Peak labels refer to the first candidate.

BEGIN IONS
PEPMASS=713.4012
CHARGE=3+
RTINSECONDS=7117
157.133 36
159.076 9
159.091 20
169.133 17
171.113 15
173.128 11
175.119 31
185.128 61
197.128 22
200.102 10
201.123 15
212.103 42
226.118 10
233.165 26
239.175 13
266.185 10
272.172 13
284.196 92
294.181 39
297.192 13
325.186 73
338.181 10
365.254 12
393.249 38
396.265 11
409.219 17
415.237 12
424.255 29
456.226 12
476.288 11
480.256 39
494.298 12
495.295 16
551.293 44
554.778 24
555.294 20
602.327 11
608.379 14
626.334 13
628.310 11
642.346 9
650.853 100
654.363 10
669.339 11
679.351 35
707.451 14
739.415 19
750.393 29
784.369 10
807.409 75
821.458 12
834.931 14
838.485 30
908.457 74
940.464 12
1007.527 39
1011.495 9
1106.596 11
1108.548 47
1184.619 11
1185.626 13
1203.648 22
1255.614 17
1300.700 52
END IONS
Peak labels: y1 at 175.119 | y2 at 338.181 | y3 at 409.219 | y4 at 480.256 | y5 at 551.293 | y6 at 679.351 | y7 at 750.393 | y8 at 807.409 | y9 at 908.457 | y10 at 1007.527 | y11 at 1106.596 | y12 at 1203.648 | y12 2+ at 602.327 | y13 at 1300.700 | y13 2+ at 650.853 | b2 at 185.128 | b3 at 284.196 | b4 at 415.237 | b6 at 626.334 | b7 at 739.415 | b8 at 838.485 | y12-H2O at 1185.626 | y13-NH3 2+ at 642.346 | b3-H2O at 266.185 | b8-NH3 at 821.458 | a2 at 157.133 | TG internal at 159.076 | VP-CO internal at 169.133 | VT-CO internal at 173.128 | VP internal at 197.128 | AQ internal at 200.102 | VT internal at 201.123 | PN internal at 212.103 | VPP internal at 294.181 | PNL internal at 325.186 | VPPV internal at 393.249 | PNLV internal at 424.255 | MPNL internal at 456.226 | PPVVT internal at 494.298
Best candidate: AIVMPNLVPPVVTGAQAAAYR (0.90)
Error: +4.7 ppm; Intensity explained: 76%; Species: Ruegeria pomeroyi; Order taken from the database: A1-I2, P5-N6

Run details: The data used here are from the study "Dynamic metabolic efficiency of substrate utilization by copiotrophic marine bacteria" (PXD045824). The study covers Alteromonas macleodii and Ruegeria pomeroyi DSS-3. The sample: strain: DSS-3; material: cells; medium: acetate. Digestion was done with trypsin. Instrument | Orbitrap Fusion.